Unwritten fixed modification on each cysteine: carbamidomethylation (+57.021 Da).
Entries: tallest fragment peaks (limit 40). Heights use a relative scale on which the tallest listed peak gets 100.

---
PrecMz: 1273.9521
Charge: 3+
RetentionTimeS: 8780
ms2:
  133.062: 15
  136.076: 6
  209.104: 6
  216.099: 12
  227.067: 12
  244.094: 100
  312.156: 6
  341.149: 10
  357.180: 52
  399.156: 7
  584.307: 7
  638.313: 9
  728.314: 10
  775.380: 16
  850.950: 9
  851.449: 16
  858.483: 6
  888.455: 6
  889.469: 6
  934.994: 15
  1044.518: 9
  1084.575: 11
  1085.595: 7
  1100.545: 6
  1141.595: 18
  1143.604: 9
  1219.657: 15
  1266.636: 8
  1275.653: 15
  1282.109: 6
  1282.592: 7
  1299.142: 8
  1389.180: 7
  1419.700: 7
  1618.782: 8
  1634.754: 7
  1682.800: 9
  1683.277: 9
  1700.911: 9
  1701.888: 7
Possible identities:
- DQLVGAMSQITIGN[+0.9840]SSEPENLNTFMGPVIHEQSFK 75%
- anything else 25%
Observed mass: 3818.834 Da
Matched peaks: 638.313 y5, 775.380 y6, 888.455 y7, 1084.575 y9, 1141.595 y10, 1419.700 y12, 1044.518 y18++, 1282.109 y23++, 1389.180 y25++, 1618.782 y29++, 1682.800 y31++, 244.094 b2, 357.180 b3, 584.307 b6, 227.067 b2-NH3, 216.099 a2, 341.149 int(PEN)

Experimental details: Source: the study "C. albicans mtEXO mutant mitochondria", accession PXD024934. The specimen is from Candida albicans. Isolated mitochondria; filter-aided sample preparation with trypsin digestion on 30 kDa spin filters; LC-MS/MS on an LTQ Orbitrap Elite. The sample: material: isolated mitochondria; extract: FASP trypsin digest. The digest was prepared with trypsin. Acquisition: HCD on LTQ Orbitrap Elite.